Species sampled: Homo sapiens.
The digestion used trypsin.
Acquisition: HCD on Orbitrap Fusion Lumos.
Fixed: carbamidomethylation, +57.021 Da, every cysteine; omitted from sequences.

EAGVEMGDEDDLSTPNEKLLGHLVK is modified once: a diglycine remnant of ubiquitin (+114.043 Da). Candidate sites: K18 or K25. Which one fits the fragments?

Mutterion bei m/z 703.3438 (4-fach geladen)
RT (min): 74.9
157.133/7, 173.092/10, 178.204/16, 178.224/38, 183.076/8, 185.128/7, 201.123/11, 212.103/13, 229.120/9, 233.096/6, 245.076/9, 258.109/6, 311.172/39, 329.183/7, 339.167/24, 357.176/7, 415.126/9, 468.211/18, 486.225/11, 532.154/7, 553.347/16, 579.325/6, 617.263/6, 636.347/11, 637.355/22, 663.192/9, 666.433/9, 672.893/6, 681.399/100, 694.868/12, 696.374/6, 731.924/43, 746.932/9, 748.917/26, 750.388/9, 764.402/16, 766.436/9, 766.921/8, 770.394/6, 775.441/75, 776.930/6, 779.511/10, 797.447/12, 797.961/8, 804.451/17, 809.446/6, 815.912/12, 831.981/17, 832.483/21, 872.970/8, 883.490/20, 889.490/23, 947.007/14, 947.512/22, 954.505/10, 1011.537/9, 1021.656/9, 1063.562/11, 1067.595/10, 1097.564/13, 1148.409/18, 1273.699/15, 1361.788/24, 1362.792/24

The modified residue is K18: EAGVEMGDEDDLSTPNEK(gg)LLGHLVK. With the modification on K18 there is a fit to y5 at 553.347, y6 at 666.433 and y7 at 779.511; with it on K25 there is not.

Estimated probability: 99%
Peak annotations:
| m/z | ion |
|---|---|
| 173.092 | a2 |
| 183.076 | b2-18 |
| 201.123 | int(LS) |
| 212.103 | int(PN) |
| 229.120 | int(VE) |
| 245.076 | int(DE) |
| 258.109 | b3 |
| 329.183 | a4 |
| 339.167 | b4-18 |
| 357.176 | b4 |
| 468.211 | b5-18 |
| 486.225 | b5 |
| 553.347 | y5 |
| 617.263 | b6 |
| 666.433 | y6 |
| 672.893 | y11-17(2+) |
| 681.399 | y11(2+) |
| 696.374 | int(PNEK(gg)L) |
| 731.924 | y12(2+) |
| 766.436 | y13-18(2+) |
| 766.921 | y13-17(2+) |
| 775.441 | y13(2+) |
| 779.511 | y7 |
| 831.981 | y14(2+) |
| 832.483 | y14(2+) 13C |
| 889.490 | y15(2+) |
| 947.007 | y16(2+) |
| 947.512 | y16(2+) 13C |
| 1011.537 | y17(2+) |
| 1021.656 | y8 |
| 1097.564 | y19(2+) |
| 1148.409 | b11 |
| 1361.788 | y11 |
| 1362.792 | y11 13C |